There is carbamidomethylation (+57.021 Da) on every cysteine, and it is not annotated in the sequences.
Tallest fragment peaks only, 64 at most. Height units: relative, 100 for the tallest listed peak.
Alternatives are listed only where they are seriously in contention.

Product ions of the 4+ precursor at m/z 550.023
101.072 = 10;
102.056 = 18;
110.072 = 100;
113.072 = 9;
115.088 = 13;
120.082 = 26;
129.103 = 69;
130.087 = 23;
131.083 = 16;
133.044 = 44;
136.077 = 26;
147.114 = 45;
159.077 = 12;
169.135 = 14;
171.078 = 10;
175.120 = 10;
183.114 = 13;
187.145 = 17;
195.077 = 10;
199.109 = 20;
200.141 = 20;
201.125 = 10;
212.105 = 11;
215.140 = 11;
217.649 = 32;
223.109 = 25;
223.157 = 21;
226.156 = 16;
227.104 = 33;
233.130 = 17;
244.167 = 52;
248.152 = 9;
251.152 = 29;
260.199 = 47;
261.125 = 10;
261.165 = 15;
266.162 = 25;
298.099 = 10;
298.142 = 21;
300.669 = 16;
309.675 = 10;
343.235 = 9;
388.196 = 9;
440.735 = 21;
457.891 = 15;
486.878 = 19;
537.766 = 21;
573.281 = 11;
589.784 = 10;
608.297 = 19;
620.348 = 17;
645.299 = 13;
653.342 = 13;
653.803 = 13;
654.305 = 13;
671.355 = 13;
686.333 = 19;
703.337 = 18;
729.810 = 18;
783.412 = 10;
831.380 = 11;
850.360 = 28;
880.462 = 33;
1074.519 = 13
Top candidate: HKPVSN[+0.9840]QVECHPYFTQPK
Conf.: 45%
Competing matches: HKPVSNQ[+0.9840]VECHPYFTQPK (45%)
Too few site-determining ions to place the modification firmly.
Protein's organism: Homo sapiens; Observed mass: 2196.063 Da
Fragment annotation, assuming the first:
* 101.072 = Q immonium
* 102.056 = E immonium
* 110.072 = H immonium
* 120.082 = F immonium
* 129.103 = y1-H2O
* 130.087 = y1-NH3
* 133.044 = C(cam) immonium
* 136.077 = Y immonium
* 147.114 = y1
* 226.156 = y2-H2O
* 244.167 = y2
* 248.152 = b2-H2O
* 266.162 = b2
* 388.196 = b7-NH3^2
* 440.735 = y7^2
* 620.348 = y5
* 653.803 = y10^2
* 654.305 = y10^2+i
* 703.337 = y11^2
* 783.412 = y6
* 880.462 = y7

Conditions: Source organism: Homo sapiens. Conditions of this sample: method: Q Exactive, LC-MS/MS. Digestion of the proteins employed trypsin. Fragmentation technique: HCD.